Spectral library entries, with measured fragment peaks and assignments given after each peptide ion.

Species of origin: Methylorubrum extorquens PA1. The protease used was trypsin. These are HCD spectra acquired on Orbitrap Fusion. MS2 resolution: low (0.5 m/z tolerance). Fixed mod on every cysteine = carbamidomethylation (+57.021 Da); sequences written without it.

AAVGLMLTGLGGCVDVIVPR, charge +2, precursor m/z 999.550
Mz 159.01 Int 174
Mz 255.11 Int 204
Mz 272.16 Int 1000 "y2"
Mz 299.39 Int 165 "b4"
Mz 302.14 Int 209
Mz 313.17 Int 182
Mz 341.07 Int 191
Mz 371.44 Int 234 "y3"
Mz 384.11 Int 254
Mz 416.03 Int 158
Mz 418.96 Int 166
Mz 450.30 Int 178
Mz 457.51 Int 232
Mz 467.23 Int 158
Mz 484.45 Int 180 "y4"
Mz 499.36 Int 155
Mz 511.27 Int 172
Mz 515.37 Int 157 "a6"
Mz 531.27 Int 154
Mz 543.36 Int 184 "b6"
Mz 550.63 Int 220
Mz 565.20 Int 187
Mz 583.12 Int 193
Mz 638.46 Int 238 "b7-H2O"
Mz 641.84 Int 186
Mz 656.62 Int 158 "b7"
Mz 657.50 Int 155
Mz 659.00 Int 247
Mz 665.28 Int 188
Mz 683.75 Int 156
Mz 687.56 Int 160
Mz 721.36 Int 171
Mz 735.32 Int 314
Mz 764.93 Int 225
Mz 809.82 Int 274
Mz 835.14 Int 153
Mz 846.51 Int 159
Mz 854.65 Int 217
Mz 858.09 Int 241
Mz 864.41 Int 196
Mz 875.65 Int 173
Mz 880.28 Int 211
Mz 896.37 Int 229
Mz 906.02 Int 174
Mz 947.91 Int 207
Mz 970.73 Int 183
Mz 983.18 Int 187
Mz 988.84 Int 195
Mz 993.74 Int 160
Mz 995.52 Int 306
Mz 1015.67 Int 154
Mz 1041.28 Int 165
Mz 1069.61 Int 154
Mz 1071.68 Int 877 "y10"
Mz 1072.68 Int 484 "y10 isotope"
Mz 1073.70 Int 201
Mz 1092.70 Int 160
Mz 1115.27 Int 238
Mz 1173.52 Int 193
Mz 1241.78 Int 197 "y12"
Mz 1242.74 Int 246
Mz 1246.93 Int 213
Mz 1285.61 Int 155
Mz 1380.31 Int 172
Conf.: 99%

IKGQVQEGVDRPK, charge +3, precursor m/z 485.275
Mz 129.18 Int 859 "y1-H2O"
Mz 130.05 Int 138
Mz 200.57 Int 77 "y3++"
Mz 207.45 Int 81
Mz 213.18 Int 107
Mz 221.09 Int 363
Mz 231.27 Int 116
Mz 238.00 Int 139
Mz 240.07 Int 125
Mz 258.12 Int 240
Mz 263.69 Int 115 "b5++"
Mz 289.29 Int 113
Mz 299.08 Int 124 "b3"
Mz 308.13 Int 145
Mz 312.12 Int 120
Mz 314.16 Int 114
Mz 356.92 Int 72
Mz 394.97 Int 64
Mz 397.07 Int 79
Mz 400.45 Int 73
Mz 402.91 Int 69
Mz 407.06 Int 87
Mz 423.20 Int 128
Mz 425.01 Int 147
Mz 447.98 Int 194
Mz 450.45 Int 77
Mz 455.48 Int 122
Mz 464.62 Int 173 "y8++"
Mz 477.15 Int 426
Mz 487.35 Int 107
Mz 494.25 Int 181
Mz 503.61 Int 272
Mz 515.41 Int 176 "y4"
Mz 525.37 Int 87
Mz 529.40 Int 101
Mz 534.14 Int 97
Mz 549.20 Int 188
Mz 578.86 Int 197
Mz 603.57 Int 384
Mz 606.97 Int 379 "y11++"
Mz 607.97 Int 225
Mz 609.42 Int 86
Mz 611.82 Int 343
Mz 614.20 Int 289 "y5"
Mz 616.45 Int 74
Mz 630.19 Int 114
Mz 634.91 Int 118
Mz 641.51 Int 99
Mz 657.43 Int 126
Mz 670.93 Int 1000 "y12++"
Mz 671.71 Int 259
Mz 672.45 Int 239
Mz 726.85 Int 118
Mz 734.27 Int 64
Mz 735.69 Int 99
Mz 737.56 Int 84
Mz 800.39 Int 136 "y7"
Mz 801.50 Int 98
Mz 813.36 Int 98
Mz 814.68 Int 75
Mz 840.74 Int 89
Mz 841.53 Int 148
Mz 915.79 Int 134
Mz 928.63 Int 69 "y8"
Conf.: 99%